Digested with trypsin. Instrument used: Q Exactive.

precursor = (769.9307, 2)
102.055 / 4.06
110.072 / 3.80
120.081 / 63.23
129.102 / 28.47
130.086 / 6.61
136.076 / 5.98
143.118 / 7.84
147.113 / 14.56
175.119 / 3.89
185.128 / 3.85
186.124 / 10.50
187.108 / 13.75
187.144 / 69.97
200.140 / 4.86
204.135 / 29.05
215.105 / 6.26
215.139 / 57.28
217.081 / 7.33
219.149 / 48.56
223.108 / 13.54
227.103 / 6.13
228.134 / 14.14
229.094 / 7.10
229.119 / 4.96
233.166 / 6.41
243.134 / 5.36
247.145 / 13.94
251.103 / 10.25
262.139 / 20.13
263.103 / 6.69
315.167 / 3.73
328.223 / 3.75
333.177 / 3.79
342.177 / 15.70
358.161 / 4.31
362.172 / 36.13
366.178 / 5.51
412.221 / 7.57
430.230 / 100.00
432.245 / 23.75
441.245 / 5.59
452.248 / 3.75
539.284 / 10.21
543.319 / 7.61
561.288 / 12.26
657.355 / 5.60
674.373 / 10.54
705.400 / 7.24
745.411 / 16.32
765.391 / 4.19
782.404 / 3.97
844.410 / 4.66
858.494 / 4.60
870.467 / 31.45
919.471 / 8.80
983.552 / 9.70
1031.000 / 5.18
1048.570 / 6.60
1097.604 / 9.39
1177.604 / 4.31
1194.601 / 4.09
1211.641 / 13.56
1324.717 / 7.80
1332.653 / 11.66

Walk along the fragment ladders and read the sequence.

A neutral mass of 1537.847 Da follows from the precursor at m/z 769.9307 with charge 2+.

Here is the y series, read from the C-terminus and starting from water plus a proton (19.018):
y1 147.113: +128.095 = K
y2 204.135: +57.022 = G
y3 333.177: +129.042 = E
y4 430.230: +97.053 = P
y5 543.319: +113.089 = L/I
y6 657.355: +114.036 = N
y8 870.467: +213.112 = a gap, perhaps G + R, or N + V
y9 983.552: +113.085 = L/I
y10 1097.604: +114.052 = N
y11 1211.641: +114.037 = N
y12 1324.717: +113.076 = L/I
Last y -> MH+ (whole peptide): 214.14 = a gap, perhaps L/I + T

b ions in order from the N-terminus, measured from a proton (1.007):
b2 215.139: +214.132 = a gap, perhaps L/I + T
b3 328.223: +113.084 = L/I

Combined: {214.132}LNNL{213.112}NLPEGK. These steps give only the mass of each gap. Mass does not tell L from I, so L stands for either.

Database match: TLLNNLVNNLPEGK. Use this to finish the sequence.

TL accounts for the 214.132 gap (calc. 214.132).
VN accounts for the 213.112 gap (calc. 213.111).
Peptide mass: 1537.846 Da (calculated).

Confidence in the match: 99%
Peak assignments: 102.055 -> imm. E, 129.102 -> y1-18, 130.086 -> y1-17, 147.113 -> y1, 186.124 -> y2-18, 187.108 -> y2-17, 187.144 -> a2, 200.140 -> internal-LN-28, 204.135 -> y2, 215.139 -> b2, 227.103 -> internal-PE, 228.134 -> internal-LN, 229.094 -> internal-NN, 315.167 -> y3-18, 328.223 -> b3, 333.177 -> y3, 342.177 -> internal-LNN, 412.221 -> y4-18, 430.230 -> y4, 441.245 -> internal-NNLV, 539.284 -> b5-17, 543.319 -> y5, 657.355 -> y6, 870.467 -> y8, 983.552 -> y9, 1097.604 -> y10, 1194.601 -> y11-17, 1211.641 -> y11, 1324.717 -> y12